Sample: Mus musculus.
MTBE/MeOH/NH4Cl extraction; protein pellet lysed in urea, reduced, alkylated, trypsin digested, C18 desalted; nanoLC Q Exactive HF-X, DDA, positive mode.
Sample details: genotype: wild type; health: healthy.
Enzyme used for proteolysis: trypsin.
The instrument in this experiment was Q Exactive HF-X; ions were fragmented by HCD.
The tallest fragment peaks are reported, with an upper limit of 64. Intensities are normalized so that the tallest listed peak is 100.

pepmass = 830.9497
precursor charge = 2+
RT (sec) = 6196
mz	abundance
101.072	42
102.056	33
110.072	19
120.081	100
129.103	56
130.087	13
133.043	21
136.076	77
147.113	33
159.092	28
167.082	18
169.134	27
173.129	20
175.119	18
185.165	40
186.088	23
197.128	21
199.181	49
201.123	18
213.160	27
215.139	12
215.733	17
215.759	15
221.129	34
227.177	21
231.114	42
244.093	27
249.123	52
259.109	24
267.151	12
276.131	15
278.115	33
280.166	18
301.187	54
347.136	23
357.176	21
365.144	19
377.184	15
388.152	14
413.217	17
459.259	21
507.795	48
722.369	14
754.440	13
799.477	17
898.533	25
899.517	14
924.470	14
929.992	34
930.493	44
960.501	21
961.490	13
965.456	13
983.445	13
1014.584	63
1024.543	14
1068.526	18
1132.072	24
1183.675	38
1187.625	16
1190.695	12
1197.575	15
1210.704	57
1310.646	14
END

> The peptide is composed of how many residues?
It has 16 residues.

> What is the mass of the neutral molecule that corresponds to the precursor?
First m/z − 1.00728, then × 2: 1659.885 Da.

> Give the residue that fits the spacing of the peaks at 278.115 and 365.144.
A residue mass of 87.032, that of serine (S), matches the observed gap of 87.029.

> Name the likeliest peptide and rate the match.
{"YNSLGDLVQVLGTPGK": "99%"}

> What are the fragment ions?
y1+: 147.113
y3+: 301.187
y5+: 459.259
y8+: 799.477
y9+: 898.533
y12+: 1183.675
b2+: 278.115
b3+: 365.144
y1-H2O+: 129.103
y1-NH3+: 130.087
b3-H2O+: 347.136
imm. Q: 101.072
imm. Y: 136.076
Likely also present: EFESSFQYYLENNWLQHEK/3 at m/z 831.04, with y3+ 413.217, y8+ 1068.526, y9+ 1197.575, y10+ 1310.646